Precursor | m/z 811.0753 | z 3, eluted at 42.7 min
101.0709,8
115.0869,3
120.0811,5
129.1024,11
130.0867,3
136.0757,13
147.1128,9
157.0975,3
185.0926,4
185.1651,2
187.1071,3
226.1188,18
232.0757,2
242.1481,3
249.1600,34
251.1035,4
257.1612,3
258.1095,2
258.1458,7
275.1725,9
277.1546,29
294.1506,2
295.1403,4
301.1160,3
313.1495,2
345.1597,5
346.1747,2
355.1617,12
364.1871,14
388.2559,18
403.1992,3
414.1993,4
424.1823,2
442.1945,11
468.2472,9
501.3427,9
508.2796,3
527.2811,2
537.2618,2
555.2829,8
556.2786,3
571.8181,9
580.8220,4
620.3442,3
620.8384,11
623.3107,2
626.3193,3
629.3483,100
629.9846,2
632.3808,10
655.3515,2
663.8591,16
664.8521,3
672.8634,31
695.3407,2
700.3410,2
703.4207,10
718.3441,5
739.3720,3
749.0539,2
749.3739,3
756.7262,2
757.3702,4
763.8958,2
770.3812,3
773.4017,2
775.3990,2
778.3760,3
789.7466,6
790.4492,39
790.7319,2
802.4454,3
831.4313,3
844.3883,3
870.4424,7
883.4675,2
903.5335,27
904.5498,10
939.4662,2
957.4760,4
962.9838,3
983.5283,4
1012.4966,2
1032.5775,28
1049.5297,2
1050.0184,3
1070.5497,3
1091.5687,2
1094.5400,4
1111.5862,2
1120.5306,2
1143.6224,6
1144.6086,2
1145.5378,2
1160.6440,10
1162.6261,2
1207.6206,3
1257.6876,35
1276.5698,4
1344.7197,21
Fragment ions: 147.1128 -> y1 +K; 294.1506 -> y2 +M(ox); 508.2796 -> y4 +TL; 623.3107 -> y5 +D; 770.3812 -> y6 +F; 883.4675 -> y7 +L; 1012.4966 -> y8 +E; 1049.5297 -> y18++; 187.1071 -> b2 +VS; 831.4313 -> b15++; 129.1024 -> y1-H2O; 130.0867 -> y1-NH3; 403.1992 -> b4-H2O; 789.7466 -> prec-CH4SO+++; 120.0811 -> imm F
Best hit: VSFSEDKIAENAKELFDTLM(ox)K, very likely
Mods: oxidation on M20
Molecular formula: C107H171N25O37S
Precursor error: +2.1 ppm
Matched intensity: 8%
From protein: Large ribosomal subunit protein uL1 (rplA, F0RA33)
Residues: 178-198
Precursor neutral mass: 2430.204 Da
Probable co-eluting peptide: LYSPQELSAMILQK, 2+, precursor 810.94. Ions: 275.1725 -> y2; 277.1546 -> b2; 364.1871 -> b3; 388.2559 -> y3; 501.3427 -> y4; 632.3808 -> y5; 703.4207 -> y6; 718.3441 -> b6; 790.4492 -> y7; 903.5335 -> y8; 1032.5775 -> y9; 1160.6440 -> y10; 1257.6876 -> y11; 1344.7197 -> y12

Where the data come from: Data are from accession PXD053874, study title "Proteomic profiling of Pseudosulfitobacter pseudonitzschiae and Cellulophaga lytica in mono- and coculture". Organisms in this study: Cellulophaga lytica and Pseudosulfitobacter pseudonitzschiae. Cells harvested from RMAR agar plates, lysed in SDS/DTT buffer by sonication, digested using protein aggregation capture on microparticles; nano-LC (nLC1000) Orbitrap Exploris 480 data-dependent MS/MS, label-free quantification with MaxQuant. Sample details: material: cells from agar colonies; medium: RMAR agar (1.2% agar). Digested with trypsin. Instrument: Orbitrap Exploris 480, HCD.